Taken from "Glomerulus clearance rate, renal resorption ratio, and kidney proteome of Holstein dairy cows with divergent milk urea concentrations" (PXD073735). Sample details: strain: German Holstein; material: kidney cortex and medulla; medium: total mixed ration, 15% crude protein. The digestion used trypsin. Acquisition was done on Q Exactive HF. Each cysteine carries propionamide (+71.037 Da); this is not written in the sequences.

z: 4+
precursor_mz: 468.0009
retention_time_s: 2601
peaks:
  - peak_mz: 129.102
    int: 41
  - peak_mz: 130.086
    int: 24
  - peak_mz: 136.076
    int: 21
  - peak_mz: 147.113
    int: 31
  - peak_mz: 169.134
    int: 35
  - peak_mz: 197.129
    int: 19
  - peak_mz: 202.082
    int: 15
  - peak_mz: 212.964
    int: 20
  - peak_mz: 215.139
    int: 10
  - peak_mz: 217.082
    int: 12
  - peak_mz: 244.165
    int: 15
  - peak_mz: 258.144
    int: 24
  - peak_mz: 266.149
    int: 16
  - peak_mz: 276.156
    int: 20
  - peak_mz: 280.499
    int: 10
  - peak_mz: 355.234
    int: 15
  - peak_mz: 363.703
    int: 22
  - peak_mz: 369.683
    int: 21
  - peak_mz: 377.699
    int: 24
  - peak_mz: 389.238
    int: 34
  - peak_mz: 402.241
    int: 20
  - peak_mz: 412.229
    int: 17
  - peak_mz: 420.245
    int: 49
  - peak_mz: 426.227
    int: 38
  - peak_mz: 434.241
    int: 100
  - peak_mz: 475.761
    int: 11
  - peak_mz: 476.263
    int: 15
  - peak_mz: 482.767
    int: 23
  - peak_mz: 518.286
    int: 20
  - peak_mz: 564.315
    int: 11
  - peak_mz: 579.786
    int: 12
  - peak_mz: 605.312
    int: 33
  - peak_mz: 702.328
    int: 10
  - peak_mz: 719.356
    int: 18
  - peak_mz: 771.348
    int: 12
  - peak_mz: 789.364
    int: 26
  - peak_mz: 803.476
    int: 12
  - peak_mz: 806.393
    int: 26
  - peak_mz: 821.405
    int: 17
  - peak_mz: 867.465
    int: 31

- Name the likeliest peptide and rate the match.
  1) LKDHM(+15.99)LIPVSNSELEK (prob. 99%)

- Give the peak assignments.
  434.241 b7^2+
129.102 y1-18
169.134 int. PV-28
389.238 y3
605.312 y5
147.113 y1
867.465 b7
806.393 y7
789.364 y7-17
377.699 b6^2+
258.144 y2-18
130.086 y1-17
482.767 b8^2+
518.286 y4
276.156 y2
197.129 int. PV
719.356 y6
202.082 int. SN
476.263 b4-18
803.476 b7-64
217.082 int. SE
702.328 y6-17

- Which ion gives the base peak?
  Identity of m/z 434.241: b7^2+ - the first 7 residues (LKDHMLI), charge 2+.